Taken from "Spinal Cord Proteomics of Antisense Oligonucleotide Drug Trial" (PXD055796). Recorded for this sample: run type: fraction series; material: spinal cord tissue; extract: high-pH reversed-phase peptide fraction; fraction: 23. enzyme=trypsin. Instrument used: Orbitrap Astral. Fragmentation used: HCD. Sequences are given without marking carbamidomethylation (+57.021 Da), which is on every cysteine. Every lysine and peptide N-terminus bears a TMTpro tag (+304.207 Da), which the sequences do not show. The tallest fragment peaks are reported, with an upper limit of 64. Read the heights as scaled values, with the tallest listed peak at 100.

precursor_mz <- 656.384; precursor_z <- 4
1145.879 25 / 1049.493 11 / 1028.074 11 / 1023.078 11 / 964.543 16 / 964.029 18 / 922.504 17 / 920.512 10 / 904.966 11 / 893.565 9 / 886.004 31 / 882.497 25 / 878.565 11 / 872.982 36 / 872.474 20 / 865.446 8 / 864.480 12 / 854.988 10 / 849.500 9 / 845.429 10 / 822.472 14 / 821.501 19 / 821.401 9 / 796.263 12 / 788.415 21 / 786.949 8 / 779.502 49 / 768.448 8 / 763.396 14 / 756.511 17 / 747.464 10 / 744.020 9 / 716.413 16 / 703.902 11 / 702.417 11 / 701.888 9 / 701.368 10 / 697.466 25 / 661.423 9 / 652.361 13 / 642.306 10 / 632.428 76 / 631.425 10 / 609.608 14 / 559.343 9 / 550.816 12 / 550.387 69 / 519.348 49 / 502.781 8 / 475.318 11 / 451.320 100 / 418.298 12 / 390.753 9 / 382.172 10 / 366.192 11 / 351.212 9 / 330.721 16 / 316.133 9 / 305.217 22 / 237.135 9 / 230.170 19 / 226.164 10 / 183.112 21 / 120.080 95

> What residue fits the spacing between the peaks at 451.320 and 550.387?
Gap 99.067: valine (V), residue mass 99.068.

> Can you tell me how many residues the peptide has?
It has 18 residues.

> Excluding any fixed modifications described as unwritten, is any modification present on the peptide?
Yes: deamidation on N6.

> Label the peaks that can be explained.
- 451.32: y1
- 120.08: F immonium
- 632.43: b3
- 550.39: y2
- 519.35: b2
- 779.50: b4
- 872.98: y13^2
- 886.00: b13^2
- 305.22: cleaved tag
- 821.50: b12^2
- 964.03: b15-H2O^2
- 922.50: y14^2
- 964.54: y6-NH3
- 716.41: b10^2
- 418.30: b1
- 864.48: y13-NH3^2
- 1028.07: b16-H2O^2
- 878.57: b5
- 642.31: PLESSQ internal
- 920.51: b14-H2O^2
- 226.16: y1^2
- 747.46: y4-H2O
- 661.42: y3-NH3
- 351.21: PRP internal
- 786.95: y11^2

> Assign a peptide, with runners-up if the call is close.
LTLFVN(deam)GQPRPLESSQVK 95%

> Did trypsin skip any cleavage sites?
None were missed.

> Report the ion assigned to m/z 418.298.
m/z 418.298 is due to b1, that is, the first residue (L), charge 1+.

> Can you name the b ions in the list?
b1, b2, b3, b4, b5, b10, b12 and b13.